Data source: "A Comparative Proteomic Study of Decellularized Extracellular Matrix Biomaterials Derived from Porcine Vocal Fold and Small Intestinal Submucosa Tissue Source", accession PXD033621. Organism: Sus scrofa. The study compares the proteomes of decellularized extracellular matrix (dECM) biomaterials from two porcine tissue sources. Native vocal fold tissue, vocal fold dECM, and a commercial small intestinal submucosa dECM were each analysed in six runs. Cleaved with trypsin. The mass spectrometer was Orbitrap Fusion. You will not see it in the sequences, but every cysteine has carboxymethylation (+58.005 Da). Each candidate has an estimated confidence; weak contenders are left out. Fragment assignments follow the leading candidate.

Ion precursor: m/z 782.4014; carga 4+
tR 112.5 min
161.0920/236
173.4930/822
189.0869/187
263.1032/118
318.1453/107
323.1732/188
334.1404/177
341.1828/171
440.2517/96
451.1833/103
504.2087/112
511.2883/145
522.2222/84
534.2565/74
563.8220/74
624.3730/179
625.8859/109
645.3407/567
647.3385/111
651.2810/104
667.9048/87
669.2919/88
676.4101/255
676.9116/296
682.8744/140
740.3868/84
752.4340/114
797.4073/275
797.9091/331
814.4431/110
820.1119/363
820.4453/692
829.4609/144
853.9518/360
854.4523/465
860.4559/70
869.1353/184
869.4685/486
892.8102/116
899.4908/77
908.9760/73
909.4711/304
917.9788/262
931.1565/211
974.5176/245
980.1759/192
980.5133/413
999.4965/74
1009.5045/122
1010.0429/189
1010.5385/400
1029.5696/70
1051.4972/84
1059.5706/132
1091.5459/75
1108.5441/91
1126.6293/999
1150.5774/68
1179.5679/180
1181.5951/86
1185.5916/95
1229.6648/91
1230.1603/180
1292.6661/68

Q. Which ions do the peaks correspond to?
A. 645.34 = y5 | 323.17 = y5++ | 829.46 = y7 +AI | 1029.57 = y9 +SL | 1126.63 = y10 +P | 563.82 = y10++ | 682.87 = y12++ +TH | 740.39 = y13++ +D | 797.41 = y14++ +N | 853.95 = y15++ +L | 917.98 = y16++ +Q | 974.52 = y17++ +I | 1010.04 = y18++ +A | 1059.57 = y19++ +V | 1229.66 = y22++ +PDK | 820.11 = y22+++ | 869.14 = y23+++ +F | 892.81 = y24+++ +A | 931.16 = y25+++ +D | 980.18 = y26+++ +F | 189.09 = b2 +TS | 451.18 = b4 +FD | 522.22 = b5 +A | 669.29 = b6 +F | 1108.54 = b10 | 1179.57 = b11 +A | 1292.67 = b12 +I | 860.46 = b24+++ | 908.98 = y16-H2O++ | 909.47 = y16-NH3++ | 318.15 = b3-H2O | 504.21 = b5-H2O | 651.28 = b6-H2O | 161.09 = a2 | 263.10 = FD internal | 334.14 = FDA internal | 341.18 = PDK internal | 440.25 = PDKV internal | 511.29 = PDKVA internal | 624.37 = PDKVAI internal | 797.91 = y14++ iso1 | 820.45 = y22+++ iso1 | 854.45 = y15++ iso1 | 869.47 = y23+++ iso1 | 980.51 = y26+++ iso1 | 1010.54 = y18++ iso1 | 1230.16 = y22++ iso1

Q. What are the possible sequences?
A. TSFDAFPDKVAIQLNDTHPSLAIPELMR
P(correct): 99%

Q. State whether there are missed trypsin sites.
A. The count is 1, after K9.

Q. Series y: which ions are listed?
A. y5, y7, y9, y10, y12, y13, y14, y15, y16, y17, y18, y19, y22, y23, y24, y25 and y26.

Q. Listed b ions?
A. b2, b4, b5, b6, b10, b11, b12 and b24.